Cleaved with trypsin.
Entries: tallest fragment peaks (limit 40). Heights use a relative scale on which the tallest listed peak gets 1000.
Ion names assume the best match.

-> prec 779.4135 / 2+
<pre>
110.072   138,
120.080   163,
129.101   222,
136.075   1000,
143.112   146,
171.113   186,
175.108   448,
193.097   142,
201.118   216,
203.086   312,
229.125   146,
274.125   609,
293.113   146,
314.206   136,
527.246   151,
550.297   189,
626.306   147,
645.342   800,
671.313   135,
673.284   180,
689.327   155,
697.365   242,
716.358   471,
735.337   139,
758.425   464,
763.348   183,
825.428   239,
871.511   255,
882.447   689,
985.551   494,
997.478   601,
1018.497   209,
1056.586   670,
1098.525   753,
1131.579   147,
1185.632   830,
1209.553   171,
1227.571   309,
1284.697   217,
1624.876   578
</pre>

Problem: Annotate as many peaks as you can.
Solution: 203.086 b2+ | 274.125 b3+ | 645.342 y5+ | 758.425 y6+ | 871.511 y7+ | 985.551 y8+ | 1056.586 y9+ | 1185.632 y10+ | 1284.697 y11+

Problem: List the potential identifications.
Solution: MAAVEANLLPEMLR
P(correct): 99%

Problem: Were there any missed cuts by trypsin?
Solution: No site was missed.